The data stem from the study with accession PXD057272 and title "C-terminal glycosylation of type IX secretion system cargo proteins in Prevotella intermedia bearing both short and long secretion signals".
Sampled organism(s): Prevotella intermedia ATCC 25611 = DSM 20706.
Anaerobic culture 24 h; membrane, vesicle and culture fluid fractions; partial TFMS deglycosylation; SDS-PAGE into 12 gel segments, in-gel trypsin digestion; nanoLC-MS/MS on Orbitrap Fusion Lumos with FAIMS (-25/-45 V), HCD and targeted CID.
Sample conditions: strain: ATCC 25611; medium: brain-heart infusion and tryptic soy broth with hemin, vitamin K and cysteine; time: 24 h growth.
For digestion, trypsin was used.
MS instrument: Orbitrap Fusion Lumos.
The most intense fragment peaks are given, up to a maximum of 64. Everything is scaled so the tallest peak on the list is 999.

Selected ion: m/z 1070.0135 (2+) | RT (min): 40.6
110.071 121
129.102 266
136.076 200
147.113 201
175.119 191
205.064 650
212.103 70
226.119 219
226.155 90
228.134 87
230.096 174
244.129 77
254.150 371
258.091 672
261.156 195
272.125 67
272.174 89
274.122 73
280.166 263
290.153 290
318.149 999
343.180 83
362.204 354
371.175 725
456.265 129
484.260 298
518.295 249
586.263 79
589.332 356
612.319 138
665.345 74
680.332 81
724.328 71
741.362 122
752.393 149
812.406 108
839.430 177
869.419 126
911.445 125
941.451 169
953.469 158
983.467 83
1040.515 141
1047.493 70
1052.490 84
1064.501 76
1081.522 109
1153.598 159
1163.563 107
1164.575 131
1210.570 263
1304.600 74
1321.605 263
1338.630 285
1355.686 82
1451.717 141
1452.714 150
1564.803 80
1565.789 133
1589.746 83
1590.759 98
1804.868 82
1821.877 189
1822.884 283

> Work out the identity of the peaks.
318.149: b3 | 371.175: internal IPC[Carbamidomethyl] | 258.091: internal PC[Carbamidomethyl] | 205.064: b2 | 254.150: b3-CH4SO | 589.332: y6 | 362.204: y3 | 484.260: internal IPC[Carbamidomethyl]L | 290.153: a3 | 1338.630: y12 | 1822.884: y16 13C | 129.102: y1-H2O | 1321.605: y12-NH3 | 1210.570: y11 | 518.295: y5 | 147.113: y1 | 136.076: immonium Y | 261.156: y2 | 1821.877: y16 | 839.430: y8 | 230.096: internal PC[Carbamidomethyl]-CO | 953.469: y9 | 1452.714: y13 13C | 752.393: y7 | 1451.717: y13 | 612.319: internal PC[Carbamidomethyl]LIQ | 911.445: y16++ | 741.362: internal PC[Carbamidomethyl]LIQE | 1081.522: y10 | 228.134: internal AGV | 1804.868: y16-NH3 | 1564.803: y14 | 244.129: y2-NH3 | 1064.501: y10-NH3 | 274.122: internal C[Carbamidomethyl]L

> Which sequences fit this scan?
M[Oxidation]GIPC[Carbamidomethyl]LIQEQNSYAGVTNK, high, 99%